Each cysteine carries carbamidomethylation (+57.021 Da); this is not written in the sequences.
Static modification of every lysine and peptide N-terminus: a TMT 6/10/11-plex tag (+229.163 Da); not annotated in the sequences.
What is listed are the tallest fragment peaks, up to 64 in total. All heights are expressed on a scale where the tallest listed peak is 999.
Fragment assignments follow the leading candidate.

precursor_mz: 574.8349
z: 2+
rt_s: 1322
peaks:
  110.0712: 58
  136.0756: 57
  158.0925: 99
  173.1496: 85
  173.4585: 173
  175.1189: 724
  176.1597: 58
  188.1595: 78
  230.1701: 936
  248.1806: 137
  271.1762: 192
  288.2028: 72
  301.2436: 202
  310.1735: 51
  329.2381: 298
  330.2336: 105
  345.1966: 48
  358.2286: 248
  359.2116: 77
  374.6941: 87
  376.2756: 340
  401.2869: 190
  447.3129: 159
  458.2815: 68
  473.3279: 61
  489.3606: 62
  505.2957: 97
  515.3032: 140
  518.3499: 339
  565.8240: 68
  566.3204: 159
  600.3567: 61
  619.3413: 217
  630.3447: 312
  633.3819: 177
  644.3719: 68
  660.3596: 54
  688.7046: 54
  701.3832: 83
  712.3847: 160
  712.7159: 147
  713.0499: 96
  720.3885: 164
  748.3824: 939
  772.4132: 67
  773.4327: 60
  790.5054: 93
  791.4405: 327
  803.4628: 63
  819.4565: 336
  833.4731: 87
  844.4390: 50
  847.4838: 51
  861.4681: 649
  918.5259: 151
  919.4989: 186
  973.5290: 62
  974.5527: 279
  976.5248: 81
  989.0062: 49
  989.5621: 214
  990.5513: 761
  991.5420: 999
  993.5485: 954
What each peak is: 175.1189 [y1], 288.2028 [y2], 401.2869 [y3], 644.3719 [y5], 791.4405 [y6], 358.2286 [b1], 505.2957 [b2], 619.3413 [b3], 748.3824 [b4], 861.4681 [b5], 974.5527 [b6], 158.0925 [y1-NH3], 271.1762 [y2-NH3], 773.4327 [y6-H2O], 844.4390 [b5-NH3], 330.2336 [a1], 720.3885 [a4], 833.4731 [a5], 565.8240 [p-H2O^2+], 566.3204 [p-NH3^2+], 230.1701 [whole tag]
Assignment: QFNEIIR (high)
Formula: C49[13C]4H86N13[15N]O14 | Precursor mass error: -0.0 ppm | Backbone bonds with an ion: 6 of 6 | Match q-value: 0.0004 | Source protein: Dynein axonemal heavy chain 8 (DNAH8, Q96JB1) | Taxon: Homo sapiens

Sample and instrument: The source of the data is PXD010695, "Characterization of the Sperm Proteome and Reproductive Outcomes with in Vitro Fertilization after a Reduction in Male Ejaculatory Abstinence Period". The biological source of the sample is Homo sapiens. Digestion protease: trypsin. Acquisition: HCD on Orbitrap Fusion.